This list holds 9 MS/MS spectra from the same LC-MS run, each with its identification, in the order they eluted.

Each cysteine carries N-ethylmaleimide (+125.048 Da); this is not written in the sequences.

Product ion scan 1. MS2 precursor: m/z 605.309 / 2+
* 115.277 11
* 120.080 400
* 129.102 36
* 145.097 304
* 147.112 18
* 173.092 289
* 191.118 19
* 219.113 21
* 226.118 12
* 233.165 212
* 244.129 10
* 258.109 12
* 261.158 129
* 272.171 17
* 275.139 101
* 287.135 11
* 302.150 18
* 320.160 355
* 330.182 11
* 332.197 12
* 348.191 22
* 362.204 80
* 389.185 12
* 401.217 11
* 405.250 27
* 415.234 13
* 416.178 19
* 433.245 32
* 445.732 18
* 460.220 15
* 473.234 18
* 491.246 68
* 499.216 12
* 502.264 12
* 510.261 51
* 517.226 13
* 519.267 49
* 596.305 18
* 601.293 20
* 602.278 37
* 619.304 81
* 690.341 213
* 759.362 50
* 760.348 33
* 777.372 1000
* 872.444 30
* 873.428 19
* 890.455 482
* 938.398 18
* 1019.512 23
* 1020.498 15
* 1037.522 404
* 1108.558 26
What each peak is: y1 (147.112); y2 (261.158); y3 (362.204); y4 (491.246); y5 (619.304); y6 (690.341); y7 (777.372); y8 (890.455); y8++ (445.732); y9 (1037.522); y9++ (519.267); y10 (1108.558); b2 (173.092); b3 (320.160); b4 (433.245); y1-H2O (129.102); y2-NH3 (244.129); y4-H2O (473.234); y5-H2O (601.293); y5-NH3 (602.278); y7-H2O (759.362); y7-NH3 (760.348); y8-H2O (872.444); y8-NH3 (873.428); y9-H2O (1019.512); y9-NH3 (1020.498); y9-H2O++ (510.261); b3-H2O (302.150); b4-H2O (415.234); b5-H2O (502.264); a2 (145.097); a4 (405.250); precursor-H2O++ (596.305); int. AF-CO (191.118); int. AF (219.113); int. QE (258.109); int. SAQ (287.135); int. FLS-H2O (330.182); int. AFL (332.197); int. FLS (348.191); int. SAQE (416.178); imm F (120.080)
Sequence: TAFLSAQETNK
How sure: 99%
Modifications: none
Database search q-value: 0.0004
Neutral mass: 1208.603 Da

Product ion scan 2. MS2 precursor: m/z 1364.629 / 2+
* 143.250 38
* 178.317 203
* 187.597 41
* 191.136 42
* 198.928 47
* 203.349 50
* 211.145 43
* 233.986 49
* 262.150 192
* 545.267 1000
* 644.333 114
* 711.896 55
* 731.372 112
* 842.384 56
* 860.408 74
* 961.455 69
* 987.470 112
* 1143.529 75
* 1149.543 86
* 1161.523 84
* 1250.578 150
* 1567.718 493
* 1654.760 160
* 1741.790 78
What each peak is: y2 (262.150); y5 (545.267); y7 (731.372); y8 (860.408); y9 (961.455); y11 (1149.543); y12 (1250.578); y15 (1567.718); y16 (1654.760); y17 (1741.790); b6 (644.333); b9 (987.470); b11 (1161.523); b8-NH3 (842.384); b11-H2O (1143.529)
Sequence: IDISNTTNQSSPGYTTSTESVPADSR
How sure: 90%
Modifications: none
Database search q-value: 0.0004
Neutral mass: 2727.243 Da

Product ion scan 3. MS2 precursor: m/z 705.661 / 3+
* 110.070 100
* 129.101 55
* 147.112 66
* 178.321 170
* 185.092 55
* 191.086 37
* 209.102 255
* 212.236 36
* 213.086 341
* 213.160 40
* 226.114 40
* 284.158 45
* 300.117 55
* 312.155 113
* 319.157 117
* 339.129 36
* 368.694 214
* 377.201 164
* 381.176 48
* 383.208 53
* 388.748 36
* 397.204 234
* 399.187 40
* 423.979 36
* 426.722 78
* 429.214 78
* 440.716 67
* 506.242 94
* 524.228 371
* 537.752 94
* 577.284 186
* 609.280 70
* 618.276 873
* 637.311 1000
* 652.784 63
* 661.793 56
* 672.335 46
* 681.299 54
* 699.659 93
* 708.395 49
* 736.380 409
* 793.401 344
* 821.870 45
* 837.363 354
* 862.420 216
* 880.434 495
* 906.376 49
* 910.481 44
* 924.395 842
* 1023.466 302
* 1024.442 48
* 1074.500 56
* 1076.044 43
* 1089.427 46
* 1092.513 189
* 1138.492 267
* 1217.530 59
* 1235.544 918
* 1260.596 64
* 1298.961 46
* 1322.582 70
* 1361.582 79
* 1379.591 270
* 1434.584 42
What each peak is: y1 (147.112); y3 (377.201); y4 (506.242); y5 (577.284); y7 (837.363); y8 (924.395); y9 (1023.466); y10 (1138.492); y11 (1235.544); y11++ (618.276); y12 (1322.582); y12++ (661.793); y13 (1379.591); b2 (209.102); b5 (524.228); b6 (637.311); b6++ (319.157); b7 (736.380); b7++ (368.694); b8 (793.401); b8++ (397.204); b9 (880.434); b9++ (440.716); b11 (1092.513); y1-H2O (129.101); y8-H2O (906.376); y11-H2O (1217.530); y12-H2O++ (652.784); y13-H2O (1361.582); y13-H2O++ (681.299); b9-H2O (862.420); b11-H2O (1074.500); b11-H2O++ (537.752); b13-H2O (1260.596); precursor-H2O+++ (699.659); int. PS (185.092); int. PD (213.086); int. LV (213.160); int. SPD (300.117); int. PDV (312.155); int. SPDV (399.187); int. PSML (429.214); imm H (110.070)
Sequence: HAPSMLVGSPDVSMEAETEK
How sure: 99%
Modifications: none
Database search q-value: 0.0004
Protein match: Uncharacterized protein (FGENESH: predicted gene_3.353, A0A0K3CFQ8)
Protein's organism: Rhodotorula toruloides
Neutral mass: 2113.961 Da

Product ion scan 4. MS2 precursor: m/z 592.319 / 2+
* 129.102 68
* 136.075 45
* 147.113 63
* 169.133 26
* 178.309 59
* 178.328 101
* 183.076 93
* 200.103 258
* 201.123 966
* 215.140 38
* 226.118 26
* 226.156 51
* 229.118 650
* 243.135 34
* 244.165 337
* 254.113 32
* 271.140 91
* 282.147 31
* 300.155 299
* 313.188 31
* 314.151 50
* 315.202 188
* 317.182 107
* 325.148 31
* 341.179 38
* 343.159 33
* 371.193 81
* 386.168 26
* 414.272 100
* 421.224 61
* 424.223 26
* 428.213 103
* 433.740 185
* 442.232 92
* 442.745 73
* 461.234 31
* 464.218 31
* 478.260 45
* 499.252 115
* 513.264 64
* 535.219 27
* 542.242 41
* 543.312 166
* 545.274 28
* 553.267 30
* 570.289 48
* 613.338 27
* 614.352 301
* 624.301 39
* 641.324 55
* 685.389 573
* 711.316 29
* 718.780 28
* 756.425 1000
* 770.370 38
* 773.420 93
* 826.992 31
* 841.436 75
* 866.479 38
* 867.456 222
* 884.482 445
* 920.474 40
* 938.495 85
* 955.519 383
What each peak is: y1 (147.113); y2 (244.165); y3 (315.202); y4 (414.272); y5 (543.312); y6 (614.352); y7 (685.389); y8 (756.425); y9 (884.482); y9++ (442.745); y10 (955.519); y10++ (478.260); b2 (229.118); b3 (300.155); b4 (428.213); b5 (499.252); b6 (570.289); b7 (641.324); b8 (770.370); y1-H2O (129.102); y2-H2O (226.156); y9-H2O (866.479); y9-NH3 (867.456); y9-H2O++ (433.740); y10-NH3 (938.495); b3-H2O (282.147); b6-NH3 (553.267); b7-NH3 (624.301); a2 (201.123); int. AQ (200.103); int. AQA (271.140); int. LAQ (313.188); int. AAAE (343.159); int. AAEV (371.193)
Sequence: DLAQAAAEVAPK
How sure: 99%
Modifications: none
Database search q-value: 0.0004
Neutral mass: 1182.623 Da

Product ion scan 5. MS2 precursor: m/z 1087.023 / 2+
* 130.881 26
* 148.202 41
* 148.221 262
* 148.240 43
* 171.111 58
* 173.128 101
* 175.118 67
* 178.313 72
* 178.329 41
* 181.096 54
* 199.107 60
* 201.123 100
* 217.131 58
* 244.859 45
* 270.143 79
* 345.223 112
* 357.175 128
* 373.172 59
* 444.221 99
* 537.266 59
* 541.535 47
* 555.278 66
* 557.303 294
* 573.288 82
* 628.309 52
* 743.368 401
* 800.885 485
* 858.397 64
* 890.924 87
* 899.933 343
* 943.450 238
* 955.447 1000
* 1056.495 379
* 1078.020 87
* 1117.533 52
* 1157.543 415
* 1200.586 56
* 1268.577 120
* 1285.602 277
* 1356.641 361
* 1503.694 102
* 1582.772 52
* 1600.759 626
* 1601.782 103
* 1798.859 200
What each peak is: y1 (175.118); y3 (345.223); y5 (557.303); y7 (743.368); y8 (858.397); y9 (955.447); y10 (1056.495); y11 (1157.543); y12 (1285.602); y13 (1356.641); y14 (1503.694); y15 (1600.759); y15++ (800.885); y17 (1798.859); y17++ (899.933); y18++ (943.450); b2 (201.123); b6 (573.288); y12-NH3 (1268.577); y17-H2O++ (890.924); b3-H2O (270.143); b4-H2O (357.175); b6-H2O (555.278); b12-H2O (1200.586); a2 (173.128); precursor-H2O++ (1078.020); int. VA (171.111); int. PT-H2O (181.096); int. PT (199.107); int. SSPT (373.172); int. PFAQ (444.221)
Sequence: SLSSPTPFAQTTPDGEPDVAR
How sure: 99%
Modifications: none
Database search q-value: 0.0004
Protein match: BY PROTMAP: gi|647403442|emb|CDR49556.1| RHTO0S28e00342g1_1 [Rhodosporidium toruloides] (FGENESH: predicted gene_5.247, A0A0K3CI09)
Protein's organism: Rhodotorula toruloides
Neutral mass: 2172.031 Da

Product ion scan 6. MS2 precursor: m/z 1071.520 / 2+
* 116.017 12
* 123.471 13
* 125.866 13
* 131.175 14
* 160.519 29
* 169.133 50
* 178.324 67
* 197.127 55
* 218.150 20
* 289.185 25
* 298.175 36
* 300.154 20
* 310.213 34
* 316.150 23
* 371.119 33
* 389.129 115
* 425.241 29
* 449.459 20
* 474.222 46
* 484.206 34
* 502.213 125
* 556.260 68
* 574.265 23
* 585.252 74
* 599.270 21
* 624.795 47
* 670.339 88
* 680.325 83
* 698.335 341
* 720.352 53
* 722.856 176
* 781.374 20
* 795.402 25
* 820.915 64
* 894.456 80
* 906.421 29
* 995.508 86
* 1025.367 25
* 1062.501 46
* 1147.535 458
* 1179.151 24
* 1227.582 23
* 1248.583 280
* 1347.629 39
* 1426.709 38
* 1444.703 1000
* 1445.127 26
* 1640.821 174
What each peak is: y2 (218.150); y3 (289.185); y7 (720.352); y11 (1147.535); y12 (1248.583); y12++ (624.795); y14 (1444.703); y14++ (722.856); y16 (1640.821); y16++ (820.915); b3 (316.150); b5 (502.213); b6 (599.270); b7 (698.335); b9 (894.456); b10 (995.508); b5-H2O (484.206); b7-H2O (680.325); a5 (474.222); a7 (670.339); int. PV-CO (169.133); int. PV (197.127); int. PVT (298.175); int. DSGE (389.129)
Sequence: LDSGEPVPVTPGSWSSEQAAK
How sure: 99%
Modifications: none
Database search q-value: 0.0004
Protein match: BY PROTMAP: gi|472584610|gb|EMS22196.1| protein of carbohydrate kinase, FGGY type family [Rhodosporidium toruloides NP11] gi|647399283|emb|CDR43850.1| RHTO0S08e07008g1_1 [Rhodosporidium toruloides] (FGENESH: predicted gene_5.543, A0A0K3CEY9)
Protein's organism: Rhodotorula toruloides
Neutral mass: 2141.025 Da

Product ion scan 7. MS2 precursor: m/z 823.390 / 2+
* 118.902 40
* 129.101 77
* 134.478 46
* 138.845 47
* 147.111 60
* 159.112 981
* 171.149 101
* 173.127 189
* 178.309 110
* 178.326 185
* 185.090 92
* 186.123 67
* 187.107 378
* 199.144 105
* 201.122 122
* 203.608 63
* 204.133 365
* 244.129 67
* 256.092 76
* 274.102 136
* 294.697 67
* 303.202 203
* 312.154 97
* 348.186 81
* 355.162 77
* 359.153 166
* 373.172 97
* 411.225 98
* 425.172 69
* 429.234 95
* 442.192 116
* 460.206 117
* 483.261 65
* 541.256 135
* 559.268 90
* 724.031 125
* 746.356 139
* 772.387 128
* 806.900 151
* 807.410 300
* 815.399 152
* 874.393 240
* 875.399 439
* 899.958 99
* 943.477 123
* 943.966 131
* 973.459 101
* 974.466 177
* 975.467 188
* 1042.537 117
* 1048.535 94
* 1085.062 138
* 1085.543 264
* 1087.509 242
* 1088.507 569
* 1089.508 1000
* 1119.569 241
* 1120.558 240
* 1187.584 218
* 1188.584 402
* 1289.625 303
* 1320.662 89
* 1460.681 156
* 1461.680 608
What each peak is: y1 (147.111); y2 (204.133); y3 (303.202); y7 (874.393); y8 (973.459); y9 (1087.509); b2 (187.107); b3 (244.129); b4 (359.153); b5 (460.206); b6 (559.268); b8 (772.387); y1-H2O (129.101); y2-H2O (186.123); b5-H2O (442.192); b6-H2O (541.256); a2 (159.112); int. GDT-H2O (256.092); int. GDT (274.102); int. VGDT (373.172)
Sequence: SVGDTVNVECDVVGK
How sure: 99%
Modifications: only the fixed ones
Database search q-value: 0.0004
Neutral mass: 1644.765 Da

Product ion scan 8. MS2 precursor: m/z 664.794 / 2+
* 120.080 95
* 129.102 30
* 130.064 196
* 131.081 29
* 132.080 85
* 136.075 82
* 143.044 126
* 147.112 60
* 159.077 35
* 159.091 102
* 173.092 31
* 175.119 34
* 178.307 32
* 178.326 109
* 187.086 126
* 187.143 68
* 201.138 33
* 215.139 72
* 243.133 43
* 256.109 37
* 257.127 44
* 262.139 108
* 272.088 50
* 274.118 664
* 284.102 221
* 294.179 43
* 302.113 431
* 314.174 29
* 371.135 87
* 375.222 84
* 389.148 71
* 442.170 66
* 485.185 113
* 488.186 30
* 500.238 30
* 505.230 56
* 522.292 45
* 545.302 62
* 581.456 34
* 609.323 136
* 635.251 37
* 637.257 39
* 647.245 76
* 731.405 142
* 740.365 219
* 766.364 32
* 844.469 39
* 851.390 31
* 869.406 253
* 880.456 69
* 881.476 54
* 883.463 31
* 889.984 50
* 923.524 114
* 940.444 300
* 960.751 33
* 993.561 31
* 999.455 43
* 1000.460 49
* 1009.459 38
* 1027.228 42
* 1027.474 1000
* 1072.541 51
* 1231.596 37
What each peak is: y1 (147.112); y2 (262.139); y3 (375.222); y4 (522.292); y5 (609.323); y6 (740.365); y7 (869.406); y8 (940.444); y9 (1027.474); b2 (302.113); b3 (389.148); y1-H2O (129.102); y7-H2O (851.390); y9-H2O (1009.459); y9-H2O++ (505.230); b2-H2O (284.102); b3-H2O (371.135); b4-H2O (442.170); a2 (274.118); int. SA-CO (131.081); int. SA (159.077); imm F (120.080); imm W (159.091)
Sequence: DWSAEMSFLDK
How sure: 99%
Modifications: none
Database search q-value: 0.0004
Neutral mass: 1327.573 Da

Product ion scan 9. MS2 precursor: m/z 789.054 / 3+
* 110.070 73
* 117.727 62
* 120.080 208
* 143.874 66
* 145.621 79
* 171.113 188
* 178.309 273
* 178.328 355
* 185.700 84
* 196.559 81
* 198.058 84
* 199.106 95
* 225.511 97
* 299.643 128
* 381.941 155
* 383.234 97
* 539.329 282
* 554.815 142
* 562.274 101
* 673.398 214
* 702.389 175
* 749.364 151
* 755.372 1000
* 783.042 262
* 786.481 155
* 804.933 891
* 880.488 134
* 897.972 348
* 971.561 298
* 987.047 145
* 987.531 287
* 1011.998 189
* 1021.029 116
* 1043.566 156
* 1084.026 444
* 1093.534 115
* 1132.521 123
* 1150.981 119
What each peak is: y6 (673.398); y7 (786.481); y9 (971.561); y10++ (554.815); y15++ (804.933); y16++ (897.972); y17++ (1011.998); y19++ (1084.026); y20+++ (755.372); b2 (199.106); a2 (171.113); precursor-H2O+++ (783.042); imm H (110.070); imm F (120.080)
Sequence: TPGSCWPFAGQHGQIGIQLSR
How sure: 90%
Modifications: only the fixed ones
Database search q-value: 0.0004
Neutral mass: 2364.140 Da

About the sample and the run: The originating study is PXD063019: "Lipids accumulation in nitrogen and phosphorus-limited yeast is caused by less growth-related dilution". Species listed for the study: Yarrowia lipolytica and Rhodotorula toruloides. The sample: strain: IFO0880; material: cells; method: label-free data-dependent acquisition, Orbitrap Fusion Lumos. The enzyme used for digestion was trypsin. These are HCD spectra.